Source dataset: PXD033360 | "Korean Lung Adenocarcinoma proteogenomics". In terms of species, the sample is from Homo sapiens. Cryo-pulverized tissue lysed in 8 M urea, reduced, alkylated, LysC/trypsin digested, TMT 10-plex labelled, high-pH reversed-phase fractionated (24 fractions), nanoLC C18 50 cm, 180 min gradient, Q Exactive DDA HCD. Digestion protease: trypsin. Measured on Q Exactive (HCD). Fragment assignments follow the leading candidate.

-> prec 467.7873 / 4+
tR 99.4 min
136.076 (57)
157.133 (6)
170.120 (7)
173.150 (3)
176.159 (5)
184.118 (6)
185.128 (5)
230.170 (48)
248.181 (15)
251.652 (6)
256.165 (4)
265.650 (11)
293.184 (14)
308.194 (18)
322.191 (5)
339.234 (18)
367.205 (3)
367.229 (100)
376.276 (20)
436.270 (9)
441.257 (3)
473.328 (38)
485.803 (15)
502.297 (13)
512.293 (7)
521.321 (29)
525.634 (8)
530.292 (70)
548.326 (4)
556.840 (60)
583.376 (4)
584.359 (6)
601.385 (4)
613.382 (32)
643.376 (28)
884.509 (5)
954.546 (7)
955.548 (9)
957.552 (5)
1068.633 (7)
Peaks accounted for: 376.276 = y1+ +K(tmt) | 473.328 = y2+ +P | 601.385 = y3+ +Q | 436.270 = y5++ +NR | 485.803 = y6++ +V | 521.321 = y7++ +A | 556.840 = y8++ +A | 613.382 = y9++ +L | 367.229 = b1+ +(tmt)-H | 184.118 = b1++ | 530.292 = b2+ +Y | 265.650 = b2++ | 643.376 = b3+ +L | 322.191 = b3++ | 583.376 = y3-H2O+ | 584.359 = y3-NH3+ | 548.326 = y8-NH3++ | 339.234 = a1+ | 502.297 = a2+ | 157.133 = LA-CO internal | 185.128 = LA internal | 256.165 = LAA internal | 441.257 = AVNR internal | 136.076 = immonium Y | 230.170 = intact tag
Peptide: (tmt)-HYLLAAVNRQPK(tmt) - 99%
Modified residues: a TMT 6/10/11-plex tag on the N-terminus and a TMT 6/10/11-plex tag on K12
Molecular formula: C80[13C]8H144N22[15N]2O20
Theoretical neutral mass: 1867.1198 Da
Error: +0.2 ppm
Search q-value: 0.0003
From protein: Tetratricopeptide repeat protein 9C (TTC9C, Q8N5M4)
Protein positions: 129-140
Neutral mass: 1867.120 Da
Stretches of unproven order: N8-R9